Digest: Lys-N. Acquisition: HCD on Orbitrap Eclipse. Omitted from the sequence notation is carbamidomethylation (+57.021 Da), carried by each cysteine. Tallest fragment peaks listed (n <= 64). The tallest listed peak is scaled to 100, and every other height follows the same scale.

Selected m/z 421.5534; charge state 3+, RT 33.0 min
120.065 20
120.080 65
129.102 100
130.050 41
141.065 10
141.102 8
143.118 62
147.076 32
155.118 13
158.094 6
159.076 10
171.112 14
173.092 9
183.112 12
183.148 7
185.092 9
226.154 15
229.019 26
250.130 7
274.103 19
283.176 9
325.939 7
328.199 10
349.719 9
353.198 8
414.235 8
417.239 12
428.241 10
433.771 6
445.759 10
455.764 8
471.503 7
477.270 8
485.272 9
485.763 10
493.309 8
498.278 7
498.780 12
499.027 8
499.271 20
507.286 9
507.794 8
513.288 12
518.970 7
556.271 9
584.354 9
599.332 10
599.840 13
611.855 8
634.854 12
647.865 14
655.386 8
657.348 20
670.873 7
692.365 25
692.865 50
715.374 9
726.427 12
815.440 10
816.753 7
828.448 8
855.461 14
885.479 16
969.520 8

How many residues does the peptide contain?
Its length is 11 residues.

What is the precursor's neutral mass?
Mass (neutral) 1261.638 Da, computed as (m/z − 1.00728) × 3.

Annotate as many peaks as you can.
mz,ion
147.076,y1
584.354,b5
655.386,b6
328.199,b6^2
726.427,b7
855.461,b8
428.241,b8^2
969.520,b9
130.050,y1-NH3
120.080,F immonium

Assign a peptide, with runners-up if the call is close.
1. KRLADAAENFQ [99%]

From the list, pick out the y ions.
y1.

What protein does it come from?
Voltage-dependent calcium channel subunit alpha-2/delta-2 (CACNA2D2, Q9NY47), residues 135 to 145.

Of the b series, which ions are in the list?
b5, b6, b7, b8 and b9.

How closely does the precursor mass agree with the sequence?
Error -2.5 ppm vs. calculated m/z 421.5544.